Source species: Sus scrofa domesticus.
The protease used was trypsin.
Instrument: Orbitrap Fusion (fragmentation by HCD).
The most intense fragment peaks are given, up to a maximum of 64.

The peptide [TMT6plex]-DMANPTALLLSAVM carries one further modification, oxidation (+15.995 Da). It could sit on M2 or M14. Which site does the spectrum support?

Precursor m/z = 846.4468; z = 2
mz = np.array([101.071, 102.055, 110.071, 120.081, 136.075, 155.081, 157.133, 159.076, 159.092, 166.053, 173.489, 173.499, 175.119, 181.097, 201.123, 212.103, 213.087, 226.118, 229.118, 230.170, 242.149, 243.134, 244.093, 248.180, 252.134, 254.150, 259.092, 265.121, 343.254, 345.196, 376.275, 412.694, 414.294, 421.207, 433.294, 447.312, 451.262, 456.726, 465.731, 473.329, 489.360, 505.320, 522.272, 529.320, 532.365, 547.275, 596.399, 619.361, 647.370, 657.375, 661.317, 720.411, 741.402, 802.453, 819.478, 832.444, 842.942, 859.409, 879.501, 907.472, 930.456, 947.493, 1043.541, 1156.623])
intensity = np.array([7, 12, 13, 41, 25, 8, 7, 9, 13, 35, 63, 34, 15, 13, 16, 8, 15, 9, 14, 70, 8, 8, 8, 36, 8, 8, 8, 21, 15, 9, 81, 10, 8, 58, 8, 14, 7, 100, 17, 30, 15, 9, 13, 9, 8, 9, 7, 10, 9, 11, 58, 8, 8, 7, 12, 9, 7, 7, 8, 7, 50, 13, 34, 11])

Site: M14. Peptide: [TMT6plex]-DMANPTALLLSAVM[Oxidation]. The signal assigned to y1 at 166.053, b4 at 661.317 and b7 at 930.456 is compatible with M14 and not with M2.

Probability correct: 99%
Peak assignments:
y1-64 102.055
y1 166.053
y2-64 201.123
intact tag 230.170
y2 265.121
b1 345.196
b3 547.275
b4 661.317
b6 859.409
b7 930.456
b8 1043.541
b9 1156.623